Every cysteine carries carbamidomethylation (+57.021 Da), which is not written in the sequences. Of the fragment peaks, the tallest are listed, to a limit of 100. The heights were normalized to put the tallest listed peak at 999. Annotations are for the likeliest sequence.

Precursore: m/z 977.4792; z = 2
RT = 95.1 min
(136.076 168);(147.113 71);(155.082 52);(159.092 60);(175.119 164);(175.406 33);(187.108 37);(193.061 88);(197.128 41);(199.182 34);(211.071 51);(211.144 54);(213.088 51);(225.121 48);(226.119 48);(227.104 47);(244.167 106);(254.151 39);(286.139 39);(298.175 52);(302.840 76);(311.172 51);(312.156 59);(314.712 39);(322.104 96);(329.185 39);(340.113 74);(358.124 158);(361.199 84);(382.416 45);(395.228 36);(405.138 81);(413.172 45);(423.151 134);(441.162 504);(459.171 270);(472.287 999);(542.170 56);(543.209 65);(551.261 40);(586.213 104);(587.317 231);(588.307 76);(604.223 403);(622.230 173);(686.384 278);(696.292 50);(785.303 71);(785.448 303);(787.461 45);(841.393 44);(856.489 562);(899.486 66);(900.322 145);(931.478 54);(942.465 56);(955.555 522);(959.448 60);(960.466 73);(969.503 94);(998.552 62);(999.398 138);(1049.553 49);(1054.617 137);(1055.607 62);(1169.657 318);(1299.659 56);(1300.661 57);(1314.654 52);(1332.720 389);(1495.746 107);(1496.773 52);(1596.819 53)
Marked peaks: 175.119 (y1), 472.287 (y4), 587.317 (y5), 686.384 (y6), 785.448 (y7), 856.489 (y8), 955.555 (y9), 1054.617 (y10), 1169.657 (y11), 1332.720 (y12), 1596.819 (y14), 358.124 (b3), 459.171 (b4), 622.230 (b5), 785.303 (b6), 900.322 (b7), 999.398 (b8), 211.071 (b2-H2O), 340.113 (b3-H2O), 441.162 (b4-H2O), 604.223 (b5-H2O), 197.128 (internal PV), 213.088 (internal DP), 298.175 (internal PVT), 312.156 (internal VDP), 543.209 (internal TYYD), 136.076 (imm(Y))
Best hit: (+42.01)-EGETYYDVVAVVDPVTR
Confidence in the match: fairly confident, 90%
Lower-ranked matches: -
PTMs: acetylation on the N-terminus; Formula: C87H132N20O31; Calculated monoisotopic mass: 1952.9367 Da; Bonds covered: 12 of 16; Source protein: UDP-glucose:glycoprotein glucosyltransferase 1 (Uggt1, Q6P5E4); Location: 982-998; Species: Mus musculus

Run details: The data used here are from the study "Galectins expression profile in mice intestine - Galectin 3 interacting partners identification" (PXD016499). The sample was sourced from Mus musculus. The study asks whether glycolipid- and galectin-driven (GL-Lect) endocytosis operates in mouse intestinal enterocytes. Galectins in jejunum enterocyte lysates were enriched with lactose beads and identified by MS. His-tagged galectin-3 bound to jejunum (versus PBS alone) was pulled down with Ni-NTA to identify its binding partners. Experimental condition: strain: C57BL/6; material: jejunum enterocytes. Enzyme used for proteolysis: trypsin. Which fragmentation method? HCD.